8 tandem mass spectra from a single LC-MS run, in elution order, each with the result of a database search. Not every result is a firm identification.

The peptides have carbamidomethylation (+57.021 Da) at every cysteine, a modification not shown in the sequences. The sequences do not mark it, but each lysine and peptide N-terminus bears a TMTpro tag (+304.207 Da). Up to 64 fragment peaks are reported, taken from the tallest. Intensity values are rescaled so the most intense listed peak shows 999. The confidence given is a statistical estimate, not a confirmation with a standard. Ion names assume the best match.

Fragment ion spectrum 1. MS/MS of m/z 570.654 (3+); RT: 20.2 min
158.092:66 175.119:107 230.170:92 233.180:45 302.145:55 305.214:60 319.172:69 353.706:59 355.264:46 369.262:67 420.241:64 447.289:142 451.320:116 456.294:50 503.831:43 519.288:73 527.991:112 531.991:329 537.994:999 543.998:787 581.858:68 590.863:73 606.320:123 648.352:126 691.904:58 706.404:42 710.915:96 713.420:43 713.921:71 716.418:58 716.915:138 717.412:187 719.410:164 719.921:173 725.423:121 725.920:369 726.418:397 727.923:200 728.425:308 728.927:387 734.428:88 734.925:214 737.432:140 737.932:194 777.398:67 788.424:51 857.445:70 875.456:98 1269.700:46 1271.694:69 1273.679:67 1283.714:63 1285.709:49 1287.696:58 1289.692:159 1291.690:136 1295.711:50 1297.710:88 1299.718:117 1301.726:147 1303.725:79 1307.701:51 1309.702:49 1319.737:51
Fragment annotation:
| m/z | ion |
|---|---|
| 158.092 | y1-NH3 |
| 175.119 | y1 |
| 302.145 | y3-NH3 |
| 305.214 | cleaved tag |
| 319.172 | y3 |
| 369.262 | b1(2+) |
| 447.289 | b3-H3PO4(2+) |
| 503.831 | b4-H3PO4(2+) |
| 519.288 | y5 |
| 537.994 | prec-H3PO4(3+) |
| 590.863 | b6-H3PO4(2+) |
| 606.320 | y6 |
| 719.410 | y7 |
| 788.424 | y8-H3PO4 |
| 875.456 | y9-H3PO4 |
Peptide candidates: {"KSS(+79.97)ISSISGR": 0.90, "KS(+79.97)SISSISGR": 0.05}
These differ only in where the modification sits.
Taxon: Homo sapiens; Measured neutral mass: 1708.940 Da; Residues the ladder does not order: S2-S3, S6-I7, S8-G9

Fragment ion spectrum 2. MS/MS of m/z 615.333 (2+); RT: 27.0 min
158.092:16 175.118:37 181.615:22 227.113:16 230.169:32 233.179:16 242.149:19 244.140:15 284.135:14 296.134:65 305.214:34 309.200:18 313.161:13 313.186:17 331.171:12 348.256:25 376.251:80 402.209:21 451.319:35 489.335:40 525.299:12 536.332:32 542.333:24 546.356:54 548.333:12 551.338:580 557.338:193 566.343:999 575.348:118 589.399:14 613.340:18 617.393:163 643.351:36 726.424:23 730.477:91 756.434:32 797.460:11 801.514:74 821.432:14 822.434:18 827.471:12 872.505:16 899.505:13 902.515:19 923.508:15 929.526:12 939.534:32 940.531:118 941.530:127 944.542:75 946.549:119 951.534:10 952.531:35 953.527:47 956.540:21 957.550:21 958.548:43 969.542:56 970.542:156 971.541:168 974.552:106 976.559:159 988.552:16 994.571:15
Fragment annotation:
| m/z | ion |
|---|---|
| 158.092 | y1-NH3 |
| 175.118 | y1 |
| 242.149 | int IGA |
| 244.140 | y2-H3PO4 |
| 305.214 | cleaved tag |
| 313.186 | int GALA |
| 331.171 | y3-H3PO4 |
| 348.256 | a1 |
| 376.251 | b1 |
| 402.209 | y4-H3PO4 |
| 489.335 | b2 |
| 546.356 | b3 |
| 566.343 | prec-H3PO4(2+) |
| 589.399 | a4 |
| 617.393 | b4 |
| 643.351 | y7-H3PO4 |
| 730.477 | b5 |
| 756.434 | y8-H3PO4 |
| 801.514 | b6 |
Peptide candidates: {"AIGALASS(+79.97)R": 0.85, "AIGALAS(+79.97)SR": 0.15}
These differ only in where the modification sits.
Taxon: Homo sapiens; Measured neutral mass: 1228.651 Da; Residues the ladder does not order: S7-S8

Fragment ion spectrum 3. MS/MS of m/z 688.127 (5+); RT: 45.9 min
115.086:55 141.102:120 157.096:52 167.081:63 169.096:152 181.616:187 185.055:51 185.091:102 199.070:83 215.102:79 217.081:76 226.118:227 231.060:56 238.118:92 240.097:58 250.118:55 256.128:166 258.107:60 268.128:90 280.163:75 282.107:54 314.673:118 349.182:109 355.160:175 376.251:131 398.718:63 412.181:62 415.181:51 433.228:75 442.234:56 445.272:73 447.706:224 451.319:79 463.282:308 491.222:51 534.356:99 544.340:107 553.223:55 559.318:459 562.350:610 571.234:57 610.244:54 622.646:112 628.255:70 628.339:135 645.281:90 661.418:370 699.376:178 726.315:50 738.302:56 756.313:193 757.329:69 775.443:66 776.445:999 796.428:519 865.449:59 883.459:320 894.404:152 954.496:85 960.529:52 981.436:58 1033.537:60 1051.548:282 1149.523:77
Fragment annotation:
| m/z | ion |
|---|---|
| 141.102 | int PA-CO |
| 157.096 | int PS-CO |
| 167.081 | int PS-H2O |
| 169.096 | int PA |
| 185.091 | int PS |
| 199.070 | int ES-H2O |
| 215.102 | int VD |
| 217.081 | int ES |
| 226.118 | int PQ |
| 238.118 | int SPA-H2O |
| 240.097 | int QE-H2O |
| 256.128 | int SPA |
| 258.107 | int QE |
| 280.163 | y5(2+) |
| 314.673 | y6-H3PO4(2+) |
| 349.182 | y3 |
| 355.160 | int PQE |
| 376.251 | b1 |
| 398.718 | y8-H3PO4(2+) |
| 412.181 | int PQEG |
| 415.181 | int PSTE |
| 442.234 | y9-H3PO4(2+) |
| 445.272 | b2-H2O |
| 447.706 | y8(2+) |
| 463.282 | b2 |
| 491.222 | y9(2+) |
| 534.356 | a3 |
| 544.340 | b3-H2O |
| 559.318 | y5 |
| 562.350 | b3 |
| 628.255 | int PQEGSE |
| 628.339 | y6-H3PO4 |
| 661.418 | b4 |
| 699.376 | y7-H3PO4 |
| 726.315 | y6 |
| 776.445 | b5 |
| 796.428 | y8-H3PO4 |
| 883.459 | y9-H3PO4 |
| 894.404 | y8 |
| 954.496 | y10-H3PO4 |
| 960.529 | b7 |
| 981.436 | y9 |
| 1051.548 | y11-H3PO4 |
| 1149.523 | y11 |
Peptide candidates: {"ASVVDPSTESSPAPQEGSEQPASPAS(+79.97)PLSSR": 0.90}
Taxon: Homo sapiens; Measured neutral mass: 3435.599 Da; Residues the ladder does not order: P6-S7, T8-Q20, P21-A22, P24-A25, P27-L28, S29-R31

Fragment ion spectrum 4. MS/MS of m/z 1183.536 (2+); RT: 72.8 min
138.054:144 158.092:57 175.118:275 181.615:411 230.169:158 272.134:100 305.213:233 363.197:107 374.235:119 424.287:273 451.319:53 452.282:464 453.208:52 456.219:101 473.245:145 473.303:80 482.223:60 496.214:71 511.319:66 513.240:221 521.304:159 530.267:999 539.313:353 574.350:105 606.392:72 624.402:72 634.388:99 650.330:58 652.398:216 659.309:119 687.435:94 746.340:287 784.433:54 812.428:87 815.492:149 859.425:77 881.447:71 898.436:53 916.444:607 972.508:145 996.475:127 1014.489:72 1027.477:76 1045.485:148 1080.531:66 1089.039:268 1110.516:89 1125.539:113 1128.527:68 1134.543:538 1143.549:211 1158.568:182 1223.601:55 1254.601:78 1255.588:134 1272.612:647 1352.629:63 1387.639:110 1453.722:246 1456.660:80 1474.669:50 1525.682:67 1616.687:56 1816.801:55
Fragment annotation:
| m/z | ion |
|---|---|
| 158.092 | y1-NH3 |
| 175.118 | y1 |
| 272.134 | y2-NH3 |
| 305.213 | cleaved tag |
| 424.287 | a1 |
| 452.282 | b1 |
| 456.219 | y4-NH3 |
| 473.245 | y4 |
| 511.319 | a2 |
| 513.240 | y5-NH3 |
| 521.304 | b2-H2O |
| 530.267 | y5 |
| 539.313 | b2 |
| 624.402 | a3 |
| 634.388 | b3-H2O |
| 652.398 | b3 |
| 659.309 | y6 |
| 746.340 | y7 |
| 784.433 | a4 |
| 812.428 | b4 |
| 859.425 | y8 |
| 881.447 | b5-H3PO4 |
| 898.436 | y9-H2O |
| 916.444 | y9 |
| 996.475 | b6-H3PO4 |
| 1027.477 | y10-H2O |
| 1045.485 | y10 |
| 1110.516 | b7-H3PO4 |
| 1134.543 | prec-H3PO4(2+) |
| 1158.568 | y11 |
| 1223.601 | b8-H3PO4 |
| 1254.601 | y12-H2O |
| 1255.588 | y12-NH3 |
| 1272.612 | y12 |
| 1387.639 | y13 |
| 1456.660 | y14-H3PO4 |
| 1616.687 | y15-H3PO4 |
| 1816.801 | y17-H3PO4 |
Peptide candidates: {"FSLCS(+79.97)DNLEGISEGPSNR": 0.99}
Taxon: Homo sapiens; Measured neutral mass: 2365.057 Da; Residues the ladder does not order: P15-N17

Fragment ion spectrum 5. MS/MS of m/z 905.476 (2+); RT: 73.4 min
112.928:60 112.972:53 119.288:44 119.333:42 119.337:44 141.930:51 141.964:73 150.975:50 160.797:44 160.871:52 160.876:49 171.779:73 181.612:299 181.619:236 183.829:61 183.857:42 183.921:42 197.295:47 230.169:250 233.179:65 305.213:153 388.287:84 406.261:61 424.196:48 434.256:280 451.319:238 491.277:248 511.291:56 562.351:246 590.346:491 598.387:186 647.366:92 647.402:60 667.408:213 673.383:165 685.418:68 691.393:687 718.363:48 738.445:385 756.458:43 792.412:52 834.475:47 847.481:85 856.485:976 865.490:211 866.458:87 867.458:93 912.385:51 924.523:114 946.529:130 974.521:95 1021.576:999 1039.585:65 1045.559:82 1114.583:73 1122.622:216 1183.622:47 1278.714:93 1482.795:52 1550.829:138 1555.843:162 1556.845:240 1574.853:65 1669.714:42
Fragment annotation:
| m/z | ion |
|---|---|
| 305.213 | cleaved tag |
| 406.261 | a1 |
| 434.256 | b1 |
| 451.319 | y1 |
| 491.277 | b2 |
| 511.291 | y6-H3PO4(2+) |
| 562.351 | a3 |
| 590.346 | b3 |
| 598.387 | y2 |
| 667.408 | y3-H3PO4 |
| 673.383 | b4-H2O |
| 691.393 | b4 |
| 738.445 | y4-H3PO4 |
| 856.485 | prec-H3PO4(2+) |
| 924.523 | y5-H3PO4 |
| 946.529 | a6 |
| 974.521 | b6 |
| 1021.576 | y6-H3PO4 |
| 1045.559 | b7 |
| 1114.583 | b8-H3PO4 |
| 1122.622 | y7-H3PO4 |
| 1278.714 | y9-H3PO4 |
Peptide candidates: {"EGVTPWAS(+79.97)FK": 0.99}
Taxon: Homo sapiens; Measured neutral mass: 1808.937 Da; Residues the ladder does not order: P5-W6

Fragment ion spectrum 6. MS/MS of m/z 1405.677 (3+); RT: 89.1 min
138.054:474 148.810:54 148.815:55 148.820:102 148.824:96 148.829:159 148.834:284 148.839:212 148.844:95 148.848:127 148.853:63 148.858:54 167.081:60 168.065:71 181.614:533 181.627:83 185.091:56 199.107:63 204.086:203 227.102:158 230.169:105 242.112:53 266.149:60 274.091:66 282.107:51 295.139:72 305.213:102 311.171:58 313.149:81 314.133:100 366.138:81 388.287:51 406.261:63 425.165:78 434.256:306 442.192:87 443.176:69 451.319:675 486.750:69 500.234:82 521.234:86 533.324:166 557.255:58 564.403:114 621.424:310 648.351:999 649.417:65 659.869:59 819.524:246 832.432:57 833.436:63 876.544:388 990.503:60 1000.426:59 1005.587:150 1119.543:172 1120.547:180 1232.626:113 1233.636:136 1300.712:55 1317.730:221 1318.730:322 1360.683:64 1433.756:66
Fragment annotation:
| m/z | ion |
|---|---|
| 167.081 | int PS-H2O |
| 185.091 | int PS |
| 199.107 | int PT |
| 227.102 | int PE |
| 242.112 | int GPS |
| 295.139 | int PSQ-H2O |
| 305.213 | cleaved tag |
| 313.149 | int PSQ |
| 314.133 | int PES |
| 406.261 | a1 |
| 434.256 | b1 |
| 442.192 | int PSQE |
| 443.176 | int PESE |
| 451.319 | y1 |
| 500.234 | int PSSLD |
| 533.324 | b2 |
| 564.403 | y2 |
| 621.424 | y3 |
| 648.351 | b3 |
| 819.524 | y5 |
| 832.432 | b5 |
| 876.544 | y6 |
| 990.503 | b7 |
| 1005.587 | y7 |
| 1119.543 | b8 |
| 1120.547 | b8 isotope |
| 1232.626 | b9 |
| 1233.636 | b9 isotope |
| 1300.712 | y10-NH3 |
| 1317.730 | y10 |
| 1318.730 | y10 isotope |
| 1360.683 | b10 |
Peptide candidates: {"EVDPSTGELQS(+79.97)LQMPESEGPSSLDPSQEGPTGLK": 0.30, "EVDPSTGELQSLQMPESEGPSS(+79.97)LDPSQEGPTGLK": 0.20, "EVDPSTGELQSLQMPESEGPS(+79.97)SLDPSQEGPTGLK": 0.20, "EVDPSTGELQSLQMPES(+79.97)EGPSSLDPSQEGPTGLK": 0.20}
These differ only in where the modification sits.
Taxon: Homo sapiens; Measured neutral mass: 4214.009 Da

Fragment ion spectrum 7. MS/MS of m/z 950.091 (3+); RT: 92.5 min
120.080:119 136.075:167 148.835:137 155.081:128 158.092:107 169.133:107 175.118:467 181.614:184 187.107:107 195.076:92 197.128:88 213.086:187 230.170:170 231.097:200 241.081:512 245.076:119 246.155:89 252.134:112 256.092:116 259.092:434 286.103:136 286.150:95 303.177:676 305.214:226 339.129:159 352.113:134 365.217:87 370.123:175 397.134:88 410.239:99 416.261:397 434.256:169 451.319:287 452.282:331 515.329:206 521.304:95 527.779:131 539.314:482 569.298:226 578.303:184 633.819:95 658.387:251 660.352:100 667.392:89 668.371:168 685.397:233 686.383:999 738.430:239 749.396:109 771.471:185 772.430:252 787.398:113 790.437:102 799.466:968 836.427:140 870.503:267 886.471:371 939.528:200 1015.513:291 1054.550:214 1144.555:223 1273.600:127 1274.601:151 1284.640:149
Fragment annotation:
| m/z | ion |
|---|---|
| 120.080 | immonium F |
| 158.092 | y1-NH3 |
| 175.118 | y1 |
| 213.086 | int TE-H2O |
| 231.097 | int TE |
| 241.081 | int EE-H2O |
| 246.155 | y2 |
| 259.092 | int EE |
| 286.150 | y3-NH3 |
| 303.177 | y3 |
| 305.214 | cleaved tag |
| 416.261 | y4 |
| 452.282 | b1 |
| 515.329 | y5 |
| 521.304 | b2-H2O |
| 539.314 | b2 |
| 658.387 | a3 |
| 668.371 | b3-H2O |
| 685.397 | y7-CH4SO |
| 686.383 | b3 |
| 749.396 | y7 |
| 771.471 | a4 |
| 772.430 | y8-CH4SO |
| 799.466 | b4 |
| 836.427 | y8 |
| 870.503 | b5 |
| 886.471 | y9-CH4SO |
| 939.528 | b6-H3PO4 |
| 1015.513 | y10-CH4SO |
| 1054.550 | b7-H3PO4 |
| 1144.555 | y11-CH4SO |
| 1273.600 | y12-CH4SO |
| 1274.601 | y12-CH4SO isotope |
| 1284.640 | b9-H3PO4 |
Peptide candidates: {"FSFLAS(+79.97)DTEEEEENSSM(+15.99)VLGAR": 0.95}
Taxon: Homo sapiens; Measured neutral mass: 2847.251 Da; Residues the ladder does not order: S6-N14, S16-M17

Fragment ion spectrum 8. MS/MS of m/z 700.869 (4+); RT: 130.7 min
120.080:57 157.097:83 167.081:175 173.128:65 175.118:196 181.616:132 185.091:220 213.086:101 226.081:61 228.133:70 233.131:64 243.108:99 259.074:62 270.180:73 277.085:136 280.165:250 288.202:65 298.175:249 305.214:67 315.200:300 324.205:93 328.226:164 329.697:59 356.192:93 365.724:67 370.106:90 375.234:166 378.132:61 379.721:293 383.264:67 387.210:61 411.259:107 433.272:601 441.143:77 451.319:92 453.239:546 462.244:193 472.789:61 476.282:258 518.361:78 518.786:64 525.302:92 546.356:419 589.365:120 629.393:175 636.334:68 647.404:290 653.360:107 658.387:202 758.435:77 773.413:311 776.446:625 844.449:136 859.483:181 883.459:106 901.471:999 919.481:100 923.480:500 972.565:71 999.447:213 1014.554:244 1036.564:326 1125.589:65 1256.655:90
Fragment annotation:
| m/z | ion |
|---|---|
| 157.097 | int PS-CO |
| 167.081 | int PS-H2O |
| 175.118 | y1 |
| 185.091 | int PS |
| 228.133 | int LN |
| 243.108 | int NQ |
| 259.074 | int EM(+15.99)-H2O |
| 277.085 | int EM(+15.99) |
| 280.165 | int LPS-H2O |
| 288.202 | y2 |
| 298.175 | int LPS |
| 305.214 | cleaved tag |
| 329.697 | y6-H3PO4(2+) |
| 356.192 | int LNQ |
| 375.234 | y3 |
| 378.132 | int TEM(+15.99) |
| 387.210 | y7-H3PO4(2+) |
| 411.259 | int LPSI |
| 433.272 | b1 |
| 476.282 | y4 |
| 518.361 | a2 |
| 525.302 | int PSILN |
| 546.356 | b2 |
| 589.365 | y5 |
| 629.393 | b3-H2O |
| 647.404 | b3 |
| 653.360 | int PSILNQ |
| 658.387 | y6-H3PO4 |
| 758.435 | b4-H2O |
| 773.413 | y7-H3PO4 |
| 776.446 | b4 |
| 844.449 | y8-H3PO4 |
| 859.483 | b5-CH4SO |
| 901.471 | y9-H3PO4 |
| 923.480 | b5 |
| 972.565 | b6-CH4SO |
| 999.447 | y9 |
| 1014.554 | y10-H3PO4 |
| 1036.564 | b6 |
| 1256.655 | y12-H3PO4 |
Peptide candidates: {"QLTEM(+15.99)LPSILNQLGADS(+79.97)LTSLR": 0.99}
Taxon: Homo sapiens; Measured neutral mass: 2799.447 Da; Residues the ladder does not order: P7-L13, G14-S17

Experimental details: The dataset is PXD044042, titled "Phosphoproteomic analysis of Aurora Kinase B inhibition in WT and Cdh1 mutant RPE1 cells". The specimen is from Homo sapiens. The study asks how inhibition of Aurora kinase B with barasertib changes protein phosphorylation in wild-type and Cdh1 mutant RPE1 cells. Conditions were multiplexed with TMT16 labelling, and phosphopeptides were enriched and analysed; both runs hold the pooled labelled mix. Sample conditions: strain: RPE1; material: cells; tmt mix: wild type and Cdh1 mutant, barasertib and untreated. The proteins underwent trypsin digestion. Fragmentation by HCD; spectra measured on Orbitrap Eclipse.